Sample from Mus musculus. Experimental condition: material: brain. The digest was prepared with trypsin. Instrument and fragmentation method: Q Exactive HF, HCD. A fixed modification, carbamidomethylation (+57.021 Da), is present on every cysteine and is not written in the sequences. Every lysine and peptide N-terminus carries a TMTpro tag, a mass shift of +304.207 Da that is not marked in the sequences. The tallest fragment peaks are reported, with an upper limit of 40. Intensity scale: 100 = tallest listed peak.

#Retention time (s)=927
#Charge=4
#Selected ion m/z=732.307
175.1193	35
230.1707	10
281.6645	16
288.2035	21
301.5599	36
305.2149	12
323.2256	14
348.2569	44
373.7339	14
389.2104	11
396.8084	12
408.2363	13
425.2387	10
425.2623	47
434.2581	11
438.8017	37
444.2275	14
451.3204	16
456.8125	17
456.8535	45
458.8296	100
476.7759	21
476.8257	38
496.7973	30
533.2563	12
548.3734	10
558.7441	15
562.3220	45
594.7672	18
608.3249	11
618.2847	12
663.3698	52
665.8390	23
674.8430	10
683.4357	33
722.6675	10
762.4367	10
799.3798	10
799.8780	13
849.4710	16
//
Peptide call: ERREEQT[Phospho]DT[Phospho]S[Phospho]DGESVTHHIR
Match confidence: 85%
Modifications: phosphorylation on T7, phosphorylation on T9 and phosphorylation on S10
Calculated monoisotopic mass: 2925.2017 Da
Bonds covered: 9 of 19
Organism: Mus musculus
Residues the ladder does not order: E4-E13
Explained peaks: 175.1193 = y1, 281.6645 = y4^2, 288.2035 = y2, 305.2149 = whole tag, 373.7339 = b3^2, 408.2363 = y3-NH3, 425.2387 = y7^2, 425.2623 = y3, 434.2581 = b1, 562.3220 = y4, 608.3249 = b7-H3PO4^2, 663.3698 = y5, 665.8390 = b8-H3PO4^2, 762.4367 = y6, 849.4710 = y7